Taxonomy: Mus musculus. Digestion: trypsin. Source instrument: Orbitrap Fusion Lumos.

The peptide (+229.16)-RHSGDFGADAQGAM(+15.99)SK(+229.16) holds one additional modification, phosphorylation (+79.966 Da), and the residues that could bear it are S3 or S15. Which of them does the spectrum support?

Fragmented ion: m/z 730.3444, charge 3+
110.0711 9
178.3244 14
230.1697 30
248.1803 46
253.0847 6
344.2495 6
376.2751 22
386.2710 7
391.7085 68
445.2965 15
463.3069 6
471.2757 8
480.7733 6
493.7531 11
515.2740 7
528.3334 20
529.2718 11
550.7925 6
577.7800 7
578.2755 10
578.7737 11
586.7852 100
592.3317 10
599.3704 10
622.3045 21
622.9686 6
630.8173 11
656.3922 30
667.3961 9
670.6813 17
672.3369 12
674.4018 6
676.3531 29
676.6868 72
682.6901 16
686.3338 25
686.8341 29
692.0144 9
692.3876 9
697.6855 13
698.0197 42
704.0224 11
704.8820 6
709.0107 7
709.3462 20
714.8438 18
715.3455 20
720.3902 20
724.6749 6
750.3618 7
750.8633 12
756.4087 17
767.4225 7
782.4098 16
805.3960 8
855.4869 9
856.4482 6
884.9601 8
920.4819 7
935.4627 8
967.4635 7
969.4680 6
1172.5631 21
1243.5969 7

So it is S15: (+229.16)-RHSGDFGADAQGAM(+15.99)S(+79.97)K(+229.16). b5²⁺ at 391.7085, b9²⁺ at 586.7852 and b11²⁺ at 686.3338: consistent with S15, not with S3.

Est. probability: 0.99
Peak annotations: 586.7852 b9²⁺; 391.7085 b5²⁺; 230.1697 whole tag; 686.8341 b11²⁺ 13C; 686.3338 b11²⁺; 376.2751 y1; 622.3045 b10²⁺; 1172.5631 b9; 720.3902 y5-H3PO4; 715.3455 b12²⁺ 13C; 714.8438 b12²⁺; 782.4098 b5; 445.2965 y2-H3PO4; 697.6855 precursor-H3PO4³⁺; 750.8633 b13²⁺ 13C; 529.2718 b8²⁺; 493.7531 b7²⁺; 578.7737 b9-NH3²⁺ 13C; 592.3317 y3-H3PO4; 578.2755 b9-NH3²⁺; 110.0711 imm. H; 1243.5969 b10; 750.3618 b13²⁺; 709.0107 precursor-CH4SO³⁺; 386.2710 b1; 577.7800 b9-H2O²⁺; 969.4680 b7-NH3; 724.6749 precursor-NH3³⁺